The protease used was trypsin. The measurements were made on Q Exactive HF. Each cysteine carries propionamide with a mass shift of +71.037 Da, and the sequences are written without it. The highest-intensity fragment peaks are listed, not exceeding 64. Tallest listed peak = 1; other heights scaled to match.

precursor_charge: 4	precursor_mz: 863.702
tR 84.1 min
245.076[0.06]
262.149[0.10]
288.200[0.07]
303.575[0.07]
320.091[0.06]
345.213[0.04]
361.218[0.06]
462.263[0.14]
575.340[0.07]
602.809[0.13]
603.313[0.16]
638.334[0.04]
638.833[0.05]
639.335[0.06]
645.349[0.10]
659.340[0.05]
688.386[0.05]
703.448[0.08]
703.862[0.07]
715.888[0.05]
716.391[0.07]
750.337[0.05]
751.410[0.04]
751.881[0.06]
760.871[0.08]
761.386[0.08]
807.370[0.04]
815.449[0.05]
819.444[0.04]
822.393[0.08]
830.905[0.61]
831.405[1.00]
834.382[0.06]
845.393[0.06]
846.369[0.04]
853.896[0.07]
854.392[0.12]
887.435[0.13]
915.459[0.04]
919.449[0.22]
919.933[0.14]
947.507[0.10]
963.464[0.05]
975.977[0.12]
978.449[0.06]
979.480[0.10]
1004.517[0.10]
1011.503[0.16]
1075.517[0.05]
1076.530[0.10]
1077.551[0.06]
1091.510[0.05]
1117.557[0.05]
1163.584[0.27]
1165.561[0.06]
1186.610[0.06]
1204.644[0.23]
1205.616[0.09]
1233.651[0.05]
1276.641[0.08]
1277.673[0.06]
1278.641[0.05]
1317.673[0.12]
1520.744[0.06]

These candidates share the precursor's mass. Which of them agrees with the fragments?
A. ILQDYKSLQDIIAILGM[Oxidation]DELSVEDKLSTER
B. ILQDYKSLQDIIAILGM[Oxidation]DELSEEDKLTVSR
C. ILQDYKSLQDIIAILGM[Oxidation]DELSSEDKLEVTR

The answer is B, ILQDYKSLQDIIAILGM[Oxidation]DELSEEDKLTVSR. A count of matched b and y ions gives 12 for A, 18 for B and 12 for C.

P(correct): 0.99
Fragment matches: b7-NH3 (831.405), y10 (1163.584), y16 2+ (919.449), y18 2+ (1011.503), b10 2+ isotope (603.313), y4 (462.263), y16-CH4SO 2+ (887.435), b10 2+ (602.809), y15-NH3 2+ (854.392), b23 2+ (1317.673), y17 2+ (975.977), y9 (1076.530), y8 (947.507), y2 (262.149), y6 (703.448), y11 (1276.641), y13 2+ (760.871), y5 (575.340), y15-H2O 2+ (853.896), y13-H2O 2+ (751.881), y11 2+ isotope (639.335), b10-H2O (1186.610), y3 (361.218), internal GM[Oxidation]D (320.091), y14 2+ (834.382), y13 (1520.744), y11 2+ (638.833), b12 2+ (715.888), b11 2+ (659.340), b13 2+ (751.410)
Likely co-fragmented peptide: FGGIDILVNNASAISLTNTLETPTK [z=3] - y3 (345.213), y6 (688.386), b7 (716.391), y9 (1004.517)